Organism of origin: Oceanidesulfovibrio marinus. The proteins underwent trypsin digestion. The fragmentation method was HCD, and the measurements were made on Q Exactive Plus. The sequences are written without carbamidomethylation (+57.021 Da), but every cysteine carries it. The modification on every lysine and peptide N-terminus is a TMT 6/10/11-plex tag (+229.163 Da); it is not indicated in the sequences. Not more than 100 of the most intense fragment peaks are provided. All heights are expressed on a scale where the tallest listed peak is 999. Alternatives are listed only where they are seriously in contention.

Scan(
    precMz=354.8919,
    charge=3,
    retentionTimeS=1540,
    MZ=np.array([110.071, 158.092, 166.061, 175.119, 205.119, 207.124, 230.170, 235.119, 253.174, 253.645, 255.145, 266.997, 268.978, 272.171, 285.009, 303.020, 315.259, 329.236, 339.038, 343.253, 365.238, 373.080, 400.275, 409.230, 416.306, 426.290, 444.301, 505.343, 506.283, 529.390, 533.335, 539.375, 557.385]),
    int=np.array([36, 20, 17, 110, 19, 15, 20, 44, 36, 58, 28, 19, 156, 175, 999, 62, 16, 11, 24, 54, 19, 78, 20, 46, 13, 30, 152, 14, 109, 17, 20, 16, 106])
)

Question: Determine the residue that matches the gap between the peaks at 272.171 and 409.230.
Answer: The gap amounts to 137.059; the matching residue is histidine (H) at residue mass 137.059.

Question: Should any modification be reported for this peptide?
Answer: Nope.

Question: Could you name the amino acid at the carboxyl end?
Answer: R, that is, arginine.

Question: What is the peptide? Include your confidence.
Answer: LTLPHPR
Estimated confidence: very strong, 99%

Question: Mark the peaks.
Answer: 110.071 -> imm H, 158.092 -> y1-NH3, 175.119 -> y1, 205.119 -> y3++, 230.170 -> cleaved tag, 253.645 -> y4++, 255.145 -> y2-NH3, 272.171 -> y2, 315.259 -> a1, 343.253 -> b1, 409.230 -> y3, 416.306 -> a2, 426.290 -> b2-H2O, 444.301 -> b2, 506.283 -> y4, 529.390 -> a3, 539.375 -> b3-H2O, 557.385 -> b3

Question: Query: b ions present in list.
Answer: b1, b2 and b3.

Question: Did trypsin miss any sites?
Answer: It has none.

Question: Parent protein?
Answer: 2-amino-4-hydroxy-6-hydroxymethyldihydropteridine pyrophosphokinase (folK, A0ABX6NEB8), residues 119 to 125.

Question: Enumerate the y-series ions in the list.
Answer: y1, y2, y3 and y4.